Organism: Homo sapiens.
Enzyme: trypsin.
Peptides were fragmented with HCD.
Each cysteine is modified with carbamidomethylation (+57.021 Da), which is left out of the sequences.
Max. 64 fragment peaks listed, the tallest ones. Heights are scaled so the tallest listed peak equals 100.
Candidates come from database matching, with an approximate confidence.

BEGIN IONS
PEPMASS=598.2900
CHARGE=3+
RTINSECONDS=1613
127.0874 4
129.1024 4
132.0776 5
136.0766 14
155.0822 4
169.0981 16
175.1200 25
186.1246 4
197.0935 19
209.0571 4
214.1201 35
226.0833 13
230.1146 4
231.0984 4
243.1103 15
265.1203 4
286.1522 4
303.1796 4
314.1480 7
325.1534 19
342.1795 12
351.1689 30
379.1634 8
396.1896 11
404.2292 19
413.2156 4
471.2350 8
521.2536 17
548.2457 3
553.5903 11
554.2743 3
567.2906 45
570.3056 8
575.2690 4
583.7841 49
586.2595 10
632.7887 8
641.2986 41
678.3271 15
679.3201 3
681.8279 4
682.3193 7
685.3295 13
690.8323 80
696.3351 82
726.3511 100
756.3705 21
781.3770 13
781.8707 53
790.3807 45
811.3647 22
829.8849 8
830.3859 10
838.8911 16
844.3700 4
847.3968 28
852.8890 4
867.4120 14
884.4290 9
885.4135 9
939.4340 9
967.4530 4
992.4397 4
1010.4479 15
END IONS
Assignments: 175.1200 is y(1) +R, 303.1796 is y(2) +Q, 404.2292 is y(3) +T, 567.2906 is y(4) +Y, 696.3351 is y(5) +E, 811.3647 is y(6) +D, 583.7841 is y(9)^2+ +RAQ, 641.2986 is y(10)^2+ +D, 690.8323 is y(11)^2+ +V, 726.3511 is y(12)^2+ +A, 790.3807 is y(13)^2+ +Q, 847.3968 is y(14)^2+ +N, 214.1201 is b(2) +VN, 342.1795 is b(3) +Q, 413.2156 is b(4) +A, 286.1522 is y(2)-17, 678.3271 is y(5)-18, 992.4397 is y(8)-18, 575.2690 is y(9)-17^2+, 632.7887 is y(10)-17^2+, 681.8279 is y(11)-18^2+, 682.3193 is y(11)-17^2+, 781.3770 is y(13)-18^2+, 781.8707 is y(13)-17^2+, 838.8911 is y(14)-17^2+, 197.0935 is b(2)-17, 325.1534 is b(3)-17, 396.1896 is b(4)-17, 186.1246 is a(2), 230.1146 is internal-TQ, 243.1103 is internal-NQ, 265.1203 is internal-YT, 314.1480 is internal-NQA, 471.2350 is internal-DRAQ, 136.0766 is immonium Y
Putative peptide: VNQAVDRAQDEYTQR
Assignment confidence: high
Lower-ranked matches: none
Order not shown by the fragments: R7-Q9